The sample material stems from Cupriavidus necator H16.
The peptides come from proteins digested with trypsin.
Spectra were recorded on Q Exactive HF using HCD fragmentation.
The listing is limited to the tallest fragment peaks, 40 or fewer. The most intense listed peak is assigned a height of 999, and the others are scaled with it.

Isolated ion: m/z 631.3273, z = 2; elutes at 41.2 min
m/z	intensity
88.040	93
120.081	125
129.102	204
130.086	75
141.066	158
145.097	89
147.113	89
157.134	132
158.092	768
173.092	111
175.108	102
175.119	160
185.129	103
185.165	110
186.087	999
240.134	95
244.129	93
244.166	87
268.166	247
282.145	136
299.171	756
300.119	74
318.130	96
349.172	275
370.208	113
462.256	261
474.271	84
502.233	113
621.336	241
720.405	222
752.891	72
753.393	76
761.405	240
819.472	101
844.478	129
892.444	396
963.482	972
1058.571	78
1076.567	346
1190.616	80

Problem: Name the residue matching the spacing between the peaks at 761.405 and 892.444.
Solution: For a gap of 131.039, the match is methionine (M), with residue mass 131.040.

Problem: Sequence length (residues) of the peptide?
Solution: 12 residues long.

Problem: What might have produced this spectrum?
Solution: NAIAMEGIISDK (confidence 99%)

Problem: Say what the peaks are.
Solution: 186.087 b2, 963.482 y9, 158.092 a2, 299.171 b3, 892.444 y8, 1076.567 y10, 349.172 y3, 462.256 y4, 761.405 y7, 129.102 y1-18, 282.145 b3-17, 157.134 int(AI-28), 370.208 b4, 185.129 int(AI), 244.129 y2-18, 88.040 imm D, 147.113 y1, 130.086 y1-17
Likely also present: ATLVADKNEQVVFEVAR, 3+, precursor 630.34. Ions: 173.092 b2, 175.119 y1, 621.336 y5, 720.405 y6, 819.472 y7, 1190.616 y10